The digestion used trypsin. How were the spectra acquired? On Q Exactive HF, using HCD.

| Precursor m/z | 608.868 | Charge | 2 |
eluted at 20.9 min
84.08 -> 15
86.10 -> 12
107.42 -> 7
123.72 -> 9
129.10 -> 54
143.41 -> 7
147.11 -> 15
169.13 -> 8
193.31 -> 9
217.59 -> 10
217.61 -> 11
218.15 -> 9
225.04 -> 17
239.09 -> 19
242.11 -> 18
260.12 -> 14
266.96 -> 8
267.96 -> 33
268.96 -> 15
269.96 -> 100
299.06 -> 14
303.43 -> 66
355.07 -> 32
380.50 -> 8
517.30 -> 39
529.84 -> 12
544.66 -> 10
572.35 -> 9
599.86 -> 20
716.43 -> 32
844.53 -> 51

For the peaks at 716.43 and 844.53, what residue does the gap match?
Measured gap 128.10 versus residue mass 128.09: a match to lysine (K).

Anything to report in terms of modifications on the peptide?
Nope.

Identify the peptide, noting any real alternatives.
TGTIKAKPTTAK
ID confidence: 0.99

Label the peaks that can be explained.
- y(1)+ +K, 147.11
- y(2)+ +A, 218.15
- y(5)+ +PTT, 517.30
- y(7)+ +AK, 716.43
- y(8)+ +K, 844.53
- y(10)++ +TI, 529.84
- b(3)+ +TGT, 260.12
- b(6)+ +IKA, 572.35
- y(1)-H2O+, 129.10
- b(3)-H2O+, 242.11
- prec-H2O++, 599.86
- K-NH3 immonium, 84.08
- L/I immonium, 86.10

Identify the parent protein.
Histone H1.1 (His1.1, Q24704), residues 192 to 203; it is shared, with other genes numbering 8.

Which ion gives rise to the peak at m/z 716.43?
The identity of the m/z 716.43 peak is y(7)+: the last 7 residues (AKPTTAK), charge 1+.